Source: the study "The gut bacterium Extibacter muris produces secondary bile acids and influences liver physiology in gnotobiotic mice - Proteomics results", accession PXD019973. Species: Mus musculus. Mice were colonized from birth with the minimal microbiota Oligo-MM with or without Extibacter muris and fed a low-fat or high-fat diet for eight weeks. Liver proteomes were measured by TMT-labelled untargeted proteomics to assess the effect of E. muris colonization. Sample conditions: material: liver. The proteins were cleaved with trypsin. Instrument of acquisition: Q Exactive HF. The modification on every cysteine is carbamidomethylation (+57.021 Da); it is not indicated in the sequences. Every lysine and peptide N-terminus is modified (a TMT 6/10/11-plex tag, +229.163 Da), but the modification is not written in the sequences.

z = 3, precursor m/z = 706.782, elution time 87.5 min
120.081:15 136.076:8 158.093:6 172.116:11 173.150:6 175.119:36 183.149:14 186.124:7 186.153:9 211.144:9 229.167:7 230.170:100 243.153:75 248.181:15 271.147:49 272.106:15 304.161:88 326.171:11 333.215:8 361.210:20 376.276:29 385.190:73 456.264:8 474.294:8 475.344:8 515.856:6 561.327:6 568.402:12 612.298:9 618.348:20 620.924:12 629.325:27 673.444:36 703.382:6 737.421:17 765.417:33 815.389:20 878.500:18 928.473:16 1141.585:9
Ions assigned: 376.276: y1 | 475.344: y2 | 673.444: y4 | 515.856: y5^2 | 620.924: y7^2 | 361.210: b1 | 474.294: b2 | 561.327: b3 | 618.348: b4 | 765.417: b5 | 878.500: b6 | 333.215: a1 | 737.421: a5 | 568.402: int(PLK) | 120.081: immonium F | 230.170: intact tag
Leading candidate: MLSGFIPLKPTVK
Confidence: high
Close rivals: none
Modified residues: only the fixed ones
Explained intensity: 40%
Bonds covered: 10 of 12
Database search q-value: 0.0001
Order not fixed by the main ion series: P7-L8, P10-T11